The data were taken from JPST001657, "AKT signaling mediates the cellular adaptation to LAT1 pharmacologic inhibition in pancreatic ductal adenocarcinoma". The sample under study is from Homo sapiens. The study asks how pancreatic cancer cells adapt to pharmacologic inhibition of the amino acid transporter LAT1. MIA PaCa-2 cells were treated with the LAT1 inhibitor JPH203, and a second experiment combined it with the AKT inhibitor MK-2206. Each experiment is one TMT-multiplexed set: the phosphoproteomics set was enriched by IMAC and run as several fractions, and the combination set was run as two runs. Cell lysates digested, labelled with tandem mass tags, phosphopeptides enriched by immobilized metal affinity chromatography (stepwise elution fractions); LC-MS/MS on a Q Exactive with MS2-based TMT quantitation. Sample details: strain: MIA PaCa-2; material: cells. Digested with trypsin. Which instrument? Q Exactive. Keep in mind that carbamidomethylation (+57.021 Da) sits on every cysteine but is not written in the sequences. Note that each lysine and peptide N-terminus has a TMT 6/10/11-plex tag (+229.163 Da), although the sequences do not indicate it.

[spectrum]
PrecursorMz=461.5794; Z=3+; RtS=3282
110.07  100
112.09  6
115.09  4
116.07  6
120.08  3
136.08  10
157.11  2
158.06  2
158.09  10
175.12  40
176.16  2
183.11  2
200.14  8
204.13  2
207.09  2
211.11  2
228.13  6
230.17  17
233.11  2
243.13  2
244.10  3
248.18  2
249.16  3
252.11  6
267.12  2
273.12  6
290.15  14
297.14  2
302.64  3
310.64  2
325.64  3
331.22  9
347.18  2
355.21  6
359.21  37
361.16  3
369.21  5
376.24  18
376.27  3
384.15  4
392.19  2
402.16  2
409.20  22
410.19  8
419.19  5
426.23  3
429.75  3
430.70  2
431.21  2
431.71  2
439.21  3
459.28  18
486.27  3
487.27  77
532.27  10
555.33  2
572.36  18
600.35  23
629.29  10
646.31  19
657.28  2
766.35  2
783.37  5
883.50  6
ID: EQIHNLEDR
Probability: 0.99
Elemental formula: C55[13C]4H96N17[15N]O20 | Theoretical neutral mass: 1381.7153 Da | Precursor mass error: +0.8 ppm | Cleavages seen: 8 of 8 | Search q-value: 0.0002 | Protein: Golgin subfamily A member 4 (GOLGA4, Q13439) | Protein positions: 2131-2139 | Precursor neutral mass: 1381.716 Da
Matched peaks: {"110.07": "immonium H", "112.09": "immonium R-NH3", "157.11": "y1-H2O", "158.09": "y1-NH3", "175.12": "y1", "200.14": "internal-NL-CO", "228.13": "internal-NL", "230.17": "whole tag", "243.13": "internal-LE", "252.11": "internal-HN", "273.12": "y2-NH3", "290.15": "y2", "331.22": "a1", "359.21": "b1", "369.21": "b4(2+)", "392.19": "y6(2+)", "402.16": "y3-NH3", "419.19": "y3", "426.23": "b5(2+)", "459.28": "a2", "487.27": "b2", "532.27": "y4", "572.36": "a3", "600.35": "b3", "629.29": "y5-NH3", "646.31": "y5", "766.35": "y6-NH3", "783.37": "y6"}